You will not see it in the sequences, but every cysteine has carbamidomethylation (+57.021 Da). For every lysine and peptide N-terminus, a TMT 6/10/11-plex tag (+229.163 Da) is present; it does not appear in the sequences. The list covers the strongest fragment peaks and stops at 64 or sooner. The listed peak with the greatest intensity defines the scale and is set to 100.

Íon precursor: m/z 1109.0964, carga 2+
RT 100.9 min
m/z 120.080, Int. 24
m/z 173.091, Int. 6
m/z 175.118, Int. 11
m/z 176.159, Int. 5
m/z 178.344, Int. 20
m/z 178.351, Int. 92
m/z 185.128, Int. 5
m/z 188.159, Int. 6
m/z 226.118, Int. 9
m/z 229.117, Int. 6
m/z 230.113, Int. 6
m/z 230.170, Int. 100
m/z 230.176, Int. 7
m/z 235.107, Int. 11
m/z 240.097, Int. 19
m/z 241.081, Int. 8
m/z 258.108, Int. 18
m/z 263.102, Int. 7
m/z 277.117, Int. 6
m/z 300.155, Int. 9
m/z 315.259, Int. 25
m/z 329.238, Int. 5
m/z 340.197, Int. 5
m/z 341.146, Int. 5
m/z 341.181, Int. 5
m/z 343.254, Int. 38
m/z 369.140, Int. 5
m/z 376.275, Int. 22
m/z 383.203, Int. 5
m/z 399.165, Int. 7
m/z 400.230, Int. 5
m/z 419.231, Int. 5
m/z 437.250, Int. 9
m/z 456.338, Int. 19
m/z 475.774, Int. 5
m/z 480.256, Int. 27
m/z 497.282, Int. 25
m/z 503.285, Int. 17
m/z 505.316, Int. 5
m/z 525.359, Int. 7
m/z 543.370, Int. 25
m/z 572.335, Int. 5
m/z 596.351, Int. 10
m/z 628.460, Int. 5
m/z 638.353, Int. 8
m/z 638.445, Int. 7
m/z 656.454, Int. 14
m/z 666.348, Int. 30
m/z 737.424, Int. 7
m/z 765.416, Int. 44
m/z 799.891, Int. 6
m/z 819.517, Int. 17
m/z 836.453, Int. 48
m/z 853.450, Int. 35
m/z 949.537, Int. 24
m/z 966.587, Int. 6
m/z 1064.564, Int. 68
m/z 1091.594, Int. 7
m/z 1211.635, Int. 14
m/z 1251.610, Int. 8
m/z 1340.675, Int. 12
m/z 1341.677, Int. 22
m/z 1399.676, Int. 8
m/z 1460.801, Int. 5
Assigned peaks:
cleaved tag 230.170
b1 343.254
y8 853.450
y4-NH3 480.256
b3 543.370
y4 497.282
a1 315.259
immonium F 120.080
b2 456.338
int. GAE-H2O 240.097
int. GAE 258.108
b5 819.517
b4 656.454
y1 175.118
y5 596.351
int. AEV 300.155
y11 1251.610
int. PWD 399.165
b3-H2O 525.359
b4-H2O 638.445
b6 966.587
y3-NH3 383.203
a4 628.460
y3 400.230
Proposed peptides:
1. ILSLYFPWDGAEVPPQR | high
Modified residues: only the fixed ones | Theoretical neutral mass: 2216.1833 Da | Error: -2.3 ppm | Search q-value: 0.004 | Measured neutral mass: 2216.178 Da | Peptide ends: one end was not made by the enzyme | Order not fixed by the main ion series: P7-D9, G10-E12, P15-Q16

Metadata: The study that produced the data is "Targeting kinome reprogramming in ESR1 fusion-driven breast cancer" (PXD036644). The study covers Homo sapiens and Mus musculus. Sample conditions: material: patient-derived xenograft tumor; clinical group: ER-positive breast cancer; fraction: 05. For digestion, trypsin was used. Spectra were recorded on LTQ Orbitrap using HCD fragmentation.